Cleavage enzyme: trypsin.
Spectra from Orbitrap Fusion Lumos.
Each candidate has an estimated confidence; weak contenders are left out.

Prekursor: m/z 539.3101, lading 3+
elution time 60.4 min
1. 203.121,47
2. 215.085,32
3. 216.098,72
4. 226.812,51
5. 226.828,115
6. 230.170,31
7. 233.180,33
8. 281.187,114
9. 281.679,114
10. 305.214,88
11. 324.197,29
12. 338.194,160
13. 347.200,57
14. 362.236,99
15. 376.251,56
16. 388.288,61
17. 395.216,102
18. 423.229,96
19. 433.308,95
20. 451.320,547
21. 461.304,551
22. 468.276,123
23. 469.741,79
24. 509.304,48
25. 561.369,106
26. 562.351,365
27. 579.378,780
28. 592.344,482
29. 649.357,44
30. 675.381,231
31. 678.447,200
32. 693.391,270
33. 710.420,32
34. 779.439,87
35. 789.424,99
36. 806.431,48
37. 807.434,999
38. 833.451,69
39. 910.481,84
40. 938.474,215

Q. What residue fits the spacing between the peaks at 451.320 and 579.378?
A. The gap equals 128.058 and corresponds to glutamine (Q), which has a residue mass of 128.059.

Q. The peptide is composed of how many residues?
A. Its length is 9 residues.

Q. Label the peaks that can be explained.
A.
451.32	y1 +K(+304.21)
579.38	y2 +Q
678.45	y3 +V
362.24	b1 +(+304.21)-G
461.30	b2 +V
592.34	b3 +M
693.39	b4 +T
807.43	b5 +N
938.47	b6 +M
561.37	y2-H2O
562.35	y2-NH3
281.68	y2-NH3 2+
675.38	b4-H2O
789.42	b5-H2O
433.31	a2
779.44	a5
910.48	a6
216.10	internal TN
305.21	tag ion

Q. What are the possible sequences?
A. (+304.21)-GVMTNMVQK(+304.21)
ID confidence: 0.99

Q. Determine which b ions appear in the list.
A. b1, b2, b3, b4, b5 and b6.

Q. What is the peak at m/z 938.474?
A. m/z: 938.474 | Ion: b6 | Description: the first 6 residues (GVMTNM), charge 1+

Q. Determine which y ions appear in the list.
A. y1, y2 and y3.